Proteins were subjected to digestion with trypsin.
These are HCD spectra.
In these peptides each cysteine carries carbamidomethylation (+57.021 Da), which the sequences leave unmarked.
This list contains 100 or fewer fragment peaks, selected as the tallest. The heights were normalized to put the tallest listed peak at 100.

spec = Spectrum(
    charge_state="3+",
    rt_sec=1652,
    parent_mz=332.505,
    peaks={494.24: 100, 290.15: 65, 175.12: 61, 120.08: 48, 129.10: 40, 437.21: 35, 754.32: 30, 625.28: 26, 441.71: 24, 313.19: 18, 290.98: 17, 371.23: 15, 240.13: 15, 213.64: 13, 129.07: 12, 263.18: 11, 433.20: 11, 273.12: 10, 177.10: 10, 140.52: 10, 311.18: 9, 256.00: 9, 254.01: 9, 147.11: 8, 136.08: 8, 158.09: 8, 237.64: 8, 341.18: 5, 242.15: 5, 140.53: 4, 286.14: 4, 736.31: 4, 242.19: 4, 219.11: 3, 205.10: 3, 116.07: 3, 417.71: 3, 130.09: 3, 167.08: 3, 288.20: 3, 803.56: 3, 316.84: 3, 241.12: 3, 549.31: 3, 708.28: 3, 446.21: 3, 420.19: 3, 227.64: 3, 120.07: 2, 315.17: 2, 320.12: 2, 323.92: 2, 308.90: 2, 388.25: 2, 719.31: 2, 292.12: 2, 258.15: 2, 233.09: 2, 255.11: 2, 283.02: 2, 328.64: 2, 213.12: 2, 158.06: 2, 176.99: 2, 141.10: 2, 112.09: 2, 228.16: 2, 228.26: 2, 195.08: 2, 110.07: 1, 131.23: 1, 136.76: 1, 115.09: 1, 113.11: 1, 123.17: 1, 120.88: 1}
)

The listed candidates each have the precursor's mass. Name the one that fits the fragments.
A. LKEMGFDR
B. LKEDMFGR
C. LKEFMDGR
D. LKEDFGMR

A

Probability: 0.99
Ions assigned:
y4: 494.24
y2: 290.15
y1: 175.12
immonium F: 120.08
y3: 437.21
y6: 754.32
y5: 625.28
y7++: 441.71
b3: 371.23
int. KE-H2O: 240.13
y7-NH3++: 433.20
y2-NH3: 273.12
int. GF-CO: 177.10
y1-NH3: 158.09
y6-H2O: 736.31
b2: 242.19
y3++: 219.11
int. GF: 205.10
int. KEMG: 446.21
y3-NH3: 420.19
int. GFD: 320.12
int. KE: 258.15
immonium R-NH3: 112.09